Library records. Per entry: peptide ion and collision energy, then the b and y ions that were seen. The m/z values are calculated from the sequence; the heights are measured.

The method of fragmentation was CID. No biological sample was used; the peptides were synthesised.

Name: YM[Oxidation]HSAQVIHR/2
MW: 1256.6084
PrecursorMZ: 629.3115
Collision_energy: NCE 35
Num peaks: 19
311.106 7 b2
312.178 12 y2
362.217 3 y6^2
425.262 17 y3
448.165 12 b3
474.262 100 y8^2
524.330 12 y4
535.197 8 b4
542.256 6 b9^2
547.780 13 y9^2
606.234 8 b5
652.389 13 y5
723.426 20 y6
734.293 5 b6
810.458 47 y7
833.361 13 b7
946.445 16 b8
947.517 54 y8
1083.504 10 b9

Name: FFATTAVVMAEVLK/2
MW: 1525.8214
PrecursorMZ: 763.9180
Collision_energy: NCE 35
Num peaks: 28
260.197 5 y2
295.144 14 b2
359.265 10 y3
366.181 14 b3
395.231 3 y7^2
444.765 4 y8^2
467.229 15 b4
488.308 49 y4
559.345 55 y5
568.277 15 b5
581.331 7 y11^2
639.314 21 b6
690.384 61 y13^2
690.385 61 y6
738.382 28 b7
789.454 84 y7
837.451 22 b8
888.522 100 y8
959.559 60 y9
968.491 21 b9
1039.528 35 b10
1060.607 51 y10
1161.655 44 y11
1168.571 8 b11
1232.692 54 y12
1267.639 8 b12
1379.760 5 y13
1380.723 19 b13

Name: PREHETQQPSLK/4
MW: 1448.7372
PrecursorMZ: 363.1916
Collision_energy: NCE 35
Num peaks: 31
147.113 2 y1
174.092 1 b4^3
174.118 1 y3^2
217.107 1 b5^3
222.644 16 y4^2
254.161 1 b2
260.197 4 y2
260.635 4 b4^2
286.674 1 y5^2
293.475 13 b7^3
325.156 4 b5^2
336.162 51 b8^3
347.229 10 y3
350.703 100 y6^2
368.512 1 b9^3
375.680 6 b6^2
383.204 1 b3
397.523 4 b10^3
401.227 1 y7^2
435.218 3 b11^3
439.709 35 b7^2
444.282 52 y4
451.569 2 y11^3
503.739 20 b8^2
520.263 1 b4
534.278 1 y9^2
572.340 2 y5
598.799 1 y10^2
649.305 1 b5
750.353 1 b6
878.411 1 b7

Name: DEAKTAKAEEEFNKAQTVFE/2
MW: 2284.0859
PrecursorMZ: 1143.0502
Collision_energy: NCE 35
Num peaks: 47
394.197 1 y3
444.209 1 b4
495.245 1 y4
537.259 1 b10^2
545.257 3 b5
616.294 4 b6
623.304 2 y5
671.320 1 y11^2
675.315 1 b12^2
694.341 2 y6
732.336 1 b13^2
744.389 5 b7
771.360 2 y13^2
796.384 2 b14^2
815.426 6 b8
822.436 6 y7
831.902 4 b15^2
835.407 1 y14^2
870.926 1 y15^2
895.931 19 b16^2
921.449 2 y16^2
936.479 6 y8
944.468 9 b9
946.455 15 b17^2
985.497 3 y17^2
995.989 100 b18^2
1021.015 7 y18^2
1069.524 54 b19^2
1073.511 9 b10
1083.547 6 y9
1085.537 23 y19^2
1202.554 11 b11
1212.589 6 y10
1341.632 6 y11
1349.622 10 b12
1463.665 7 b13
1470.675 4 y12
1541.712 9 y13
1591.760 9 b14
1662.797 4 b15
1669.807 4 y14
1740.844 2 y15
1790.856 3 b16
1841.892 3 y16
1891.903 1 b17
1969.987 1 y17
1990.972 1 b18

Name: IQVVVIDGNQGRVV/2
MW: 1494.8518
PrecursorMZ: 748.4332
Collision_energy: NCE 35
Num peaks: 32
217.155 1 y2
242.150 10 b2
341.218 17 b3
365.204 1 y7^2
373.256 4 y3
430.277 12 y4
440.287 15 b4
479.259 1 y9^2
528.793 1 y10^2
539.355 20 b5
558.336 6 y5
578.328 1 y11^2
627.862 3 y12^2
640.359 100 b12^2
652.439 18 b6
672.379 7 y6
689.894 86 b13^2
691.891 5 y13^2
729.400 21 y7
767.466 12 b7
824.488 3 b8
844.427 40 y8
938.531 3 b9
957.511 43 y9
1056.580 30 y10
1066.589 10 b10
1123.611 3 b11
1155.648 17 y11
1254.716 16 y12
1279.712 6 b12
1378.780 1 b13
1382.775 1 y13